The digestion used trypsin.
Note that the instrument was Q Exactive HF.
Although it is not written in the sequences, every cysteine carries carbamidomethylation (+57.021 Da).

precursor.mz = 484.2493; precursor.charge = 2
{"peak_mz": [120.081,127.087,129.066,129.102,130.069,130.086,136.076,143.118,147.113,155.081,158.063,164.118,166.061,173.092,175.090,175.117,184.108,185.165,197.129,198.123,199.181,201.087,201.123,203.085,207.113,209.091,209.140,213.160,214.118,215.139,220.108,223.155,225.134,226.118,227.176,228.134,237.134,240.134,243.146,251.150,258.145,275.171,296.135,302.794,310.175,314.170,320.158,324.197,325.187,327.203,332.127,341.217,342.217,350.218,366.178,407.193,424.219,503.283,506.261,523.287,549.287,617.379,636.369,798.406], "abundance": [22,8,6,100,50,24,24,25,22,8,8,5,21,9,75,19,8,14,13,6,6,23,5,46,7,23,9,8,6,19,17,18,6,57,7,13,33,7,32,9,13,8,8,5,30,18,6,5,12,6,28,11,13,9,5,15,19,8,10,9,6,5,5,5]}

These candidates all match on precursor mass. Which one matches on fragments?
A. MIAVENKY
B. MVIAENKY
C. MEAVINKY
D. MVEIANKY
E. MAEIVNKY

Option E.

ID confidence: 0.99
Peak assignments: 136.076 is imm. Y; 175.090 is a2; 203.085 is b2; 310.175 is y2; 314.170 is internal AEI; 327.203 is internal IVN; 332.127 is b3; 407.193 is y3-NH3; 424.219 is y3; 506.261 is y4-NH3; 523.287 is y4; 636.369 is y5